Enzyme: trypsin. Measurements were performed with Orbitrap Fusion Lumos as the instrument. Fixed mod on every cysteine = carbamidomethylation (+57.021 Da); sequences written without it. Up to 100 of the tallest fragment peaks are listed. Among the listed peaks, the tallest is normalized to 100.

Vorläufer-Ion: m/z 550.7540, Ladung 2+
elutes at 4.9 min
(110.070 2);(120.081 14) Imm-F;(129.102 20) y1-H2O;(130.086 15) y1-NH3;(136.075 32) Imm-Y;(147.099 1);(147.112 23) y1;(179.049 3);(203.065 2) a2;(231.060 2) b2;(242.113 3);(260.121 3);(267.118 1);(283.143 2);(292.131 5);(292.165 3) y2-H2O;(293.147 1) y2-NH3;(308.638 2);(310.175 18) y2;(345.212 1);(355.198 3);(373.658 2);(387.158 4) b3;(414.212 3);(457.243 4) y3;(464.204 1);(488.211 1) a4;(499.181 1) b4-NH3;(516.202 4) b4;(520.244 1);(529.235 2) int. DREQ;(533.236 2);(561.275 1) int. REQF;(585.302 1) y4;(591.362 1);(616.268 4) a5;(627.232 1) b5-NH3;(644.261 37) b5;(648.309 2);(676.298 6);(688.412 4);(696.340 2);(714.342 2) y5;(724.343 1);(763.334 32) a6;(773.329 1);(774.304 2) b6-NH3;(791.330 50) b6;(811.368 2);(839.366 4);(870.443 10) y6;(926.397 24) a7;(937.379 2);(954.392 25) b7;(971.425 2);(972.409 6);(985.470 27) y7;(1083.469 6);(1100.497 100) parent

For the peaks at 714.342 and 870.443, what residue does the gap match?
A gap of 156.101 fits arginine (R), residue mass 156.101.

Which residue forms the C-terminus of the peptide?
Lysine (K)

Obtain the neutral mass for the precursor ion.
1099.493 Da, the result of (m/z minus 1.00728) times 2.

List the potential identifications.
DDREQFYK [confident]